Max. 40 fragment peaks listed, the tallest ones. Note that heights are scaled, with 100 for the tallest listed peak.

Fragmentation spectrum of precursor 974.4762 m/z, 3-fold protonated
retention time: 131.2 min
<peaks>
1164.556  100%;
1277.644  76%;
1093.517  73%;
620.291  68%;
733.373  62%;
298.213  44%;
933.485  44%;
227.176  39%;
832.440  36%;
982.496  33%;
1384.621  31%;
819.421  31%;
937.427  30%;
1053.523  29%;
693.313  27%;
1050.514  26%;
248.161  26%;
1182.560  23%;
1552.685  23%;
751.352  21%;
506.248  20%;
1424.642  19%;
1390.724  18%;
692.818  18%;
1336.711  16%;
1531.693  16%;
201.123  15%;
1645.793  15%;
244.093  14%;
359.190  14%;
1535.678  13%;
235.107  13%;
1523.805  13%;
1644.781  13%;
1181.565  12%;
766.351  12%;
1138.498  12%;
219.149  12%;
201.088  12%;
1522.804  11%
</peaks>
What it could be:
* FVDKDTLYAESDFIIAC(cam)TVLNEETK	almost certain
Modified residues: carbamidomethylation on C17; Theoretical neutral mass: 2920.4052 Da; Mass error: +0.5 ppm; Bonds covered: 15 of 24; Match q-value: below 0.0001; From protein: Glyoxylate reductase/hydroxypyruvate reductase (NEMVEDRAFT_v1g185114, A7S382); Position in protein: 194-218; Taxon: Nematostella vectensis; Measured neutral mass: 2920.407 Da; Order taken from the database: F1-L7, S11-D12, T24-K25
What each peak is: [(201.088, "int(AE)"), (201.123, "int(TV)"), (219.149, "a2"), (227.176, "int(II)"), (235.107, "int(YA)"), (244.093, "int(NE)"), (248.161, "y2"), (298.213, "int(IIA)"), (359.190, "y3-H2O"), (506.248, "y4"), (620.291, "y5"), (692.818, "b12^2+"), (733.373, "y6"), (766.351, "b13^2+"), (819.421, "b7"), (832.440, "y7"), (933.485, "y8"), (982.496, "b8"), (1053.523, "b9"), (1093.517, "y9"), (1164.556, "y10"), (1182.560, "b10"), (1277.644, "y11"), (1384.621, "b12"), (1390.724, "y12"), (1531.693, "b13"), (1644.781, "b14"), (1645.793, "b14 iso1")]

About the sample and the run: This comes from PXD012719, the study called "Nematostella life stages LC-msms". organism=Nematostella vectensis. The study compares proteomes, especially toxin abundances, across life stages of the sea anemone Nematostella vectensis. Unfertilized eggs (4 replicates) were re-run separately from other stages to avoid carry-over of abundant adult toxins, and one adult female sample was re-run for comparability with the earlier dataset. Digestion: trypsin. MS2 spectra: HCD, acquired on Q Exactive.